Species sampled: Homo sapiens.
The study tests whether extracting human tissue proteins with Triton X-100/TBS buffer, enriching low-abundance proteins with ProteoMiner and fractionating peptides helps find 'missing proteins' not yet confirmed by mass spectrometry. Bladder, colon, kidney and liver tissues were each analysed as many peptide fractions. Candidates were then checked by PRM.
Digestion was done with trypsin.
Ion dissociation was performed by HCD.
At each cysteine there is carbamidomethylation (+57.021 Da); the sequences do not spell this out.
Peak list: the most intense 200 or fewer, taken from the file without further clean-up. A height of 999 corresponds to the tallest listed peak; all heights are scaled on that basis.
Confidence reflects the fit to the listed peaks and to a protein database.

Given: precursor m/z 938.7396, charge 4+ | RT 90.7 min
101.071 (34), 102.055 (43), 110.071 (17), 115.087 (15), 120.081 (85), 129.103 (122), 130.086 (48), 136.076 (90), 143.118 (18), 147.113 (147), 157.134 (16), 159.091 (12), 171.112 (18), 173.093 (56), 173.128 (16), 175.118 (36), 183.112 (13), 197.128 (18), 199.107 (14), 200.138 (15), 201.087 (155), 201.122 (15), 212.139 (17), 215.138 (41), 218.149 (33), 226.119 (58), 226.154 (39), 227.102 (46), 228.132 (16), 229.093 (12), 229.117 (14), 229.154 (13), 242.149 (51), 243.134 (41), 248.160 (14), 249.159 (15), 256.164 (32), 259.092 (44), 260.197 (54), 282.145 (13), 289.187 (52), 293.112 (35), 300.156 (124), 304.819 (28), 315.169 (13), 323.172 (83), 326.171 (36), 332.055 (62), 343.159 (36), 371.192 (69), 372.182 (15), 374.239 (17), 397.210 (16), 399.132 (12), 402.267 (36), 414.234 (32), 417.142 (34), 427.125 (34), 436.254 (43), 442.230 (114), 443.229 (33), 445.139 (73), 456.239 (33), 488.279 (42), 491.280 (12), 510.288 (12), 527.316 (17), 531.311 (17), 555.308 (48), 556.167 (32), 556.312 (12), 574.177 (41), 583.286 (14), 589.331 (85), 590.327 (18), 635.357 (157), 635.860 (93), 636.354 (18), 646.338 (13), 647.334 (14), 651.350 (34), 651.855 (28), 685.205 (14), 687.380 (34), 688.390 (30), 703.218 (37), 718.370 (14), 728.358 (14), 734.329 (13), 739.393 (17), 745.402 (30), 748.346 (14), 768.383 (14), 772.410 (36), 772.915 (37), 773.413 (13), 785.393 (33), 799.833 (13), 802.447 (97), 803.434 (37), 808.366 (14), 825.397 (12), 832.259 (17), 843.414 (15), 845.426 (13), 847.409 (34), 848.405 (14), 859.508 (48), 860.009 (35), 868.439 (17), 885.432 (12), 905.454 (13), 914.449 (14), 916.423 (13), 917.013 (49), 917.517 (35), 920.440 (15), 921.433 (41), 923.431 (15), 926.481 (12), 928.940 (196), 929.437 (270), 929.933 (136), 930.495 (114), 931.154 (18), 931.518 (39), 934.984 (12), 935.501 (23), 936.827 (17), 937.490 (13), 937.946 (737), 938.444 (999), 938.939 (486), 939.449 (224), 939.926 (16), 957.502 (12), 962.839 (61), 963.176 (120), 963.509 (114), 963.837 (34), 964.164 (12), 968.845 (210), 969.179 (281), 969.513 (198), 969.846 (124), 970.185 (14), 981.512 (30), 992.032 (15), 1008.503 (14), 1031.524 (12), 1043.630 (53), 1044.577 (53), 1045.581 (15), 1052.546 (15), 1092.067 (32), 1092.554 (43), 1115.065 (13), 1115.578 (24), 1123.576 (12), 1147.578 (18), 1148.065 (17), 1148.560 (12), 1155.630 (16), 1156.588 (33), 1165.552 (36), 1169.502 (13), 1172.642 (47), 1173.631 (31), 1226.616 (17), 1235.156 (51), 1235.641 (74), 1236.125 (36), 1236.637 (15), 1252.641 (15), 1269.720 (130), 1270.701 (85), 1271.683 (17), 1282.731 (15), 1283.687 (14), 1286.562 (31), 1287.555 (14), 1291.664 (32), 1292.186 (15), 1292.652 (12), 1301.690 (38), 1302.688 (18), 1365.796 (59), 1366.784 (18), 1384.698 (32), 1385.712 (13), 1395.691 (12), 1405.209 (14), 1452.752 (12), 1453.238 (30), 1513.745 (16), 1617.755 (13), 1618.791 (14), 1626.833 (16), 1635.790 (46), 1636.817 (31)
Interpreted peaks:
147.113: y1
218.149: y2
289.187: y3
402.267: y4
531.311: y5
646.338: y6
745.402: y7
1044.577: y10
1172.642: y11
1269.720: y12
635.357: y12²⁺
1513.745: y14
1626.833: y15
934.984: y17²⁺
1092.067: y20²⁺
1235.156: y23²⁺
1291.664: y24²⁺
1452.752: y27²⁺
968.845: y27³⁺
201.087: b2
300.156: b3
371.192: b4
442.230: b5
555.308: b6
718.370: b7
847.409: b8
129.103: y1-H2O
130.086: y1-NH3
200.138: y2-H2O
201.122: y2-NH3
414.234: y8-NH3²⁺
1155.630: y11-NH3
926.481: y17-NH3²⁺
1147.578: y21-NH3²⁺
1226.616: y23-NH3²⁺
282.145: b3-H2O
173.093: a2
527.316: a6
242.149: int. VAA
256.164: int. AAI
323.172: int. PPQ
436.254: int. PPQI
101.071: imm Q
102.055: imm E
136.076: imm Y
556.312: b6+i
635.860: y12²⁺+i
848.405: b8+i
969.179: y27³⁺+i
969.513: y27³⁺+2i
969.846: y27³⁺+3i
1045.581: y10+i
Ranking:
1. AEVAAIYEPPQIGTQNSLELLEDPKAEVVDEIAAK via the M+1 peak (confidence 75%)
2. AEVAAIYEPPQIGTQ[Deamidated]NSLELLEDPKAEVVDEIAAK (confidence 5%)
3. something unlisted (confidence 20%)
Species: Homo sapiens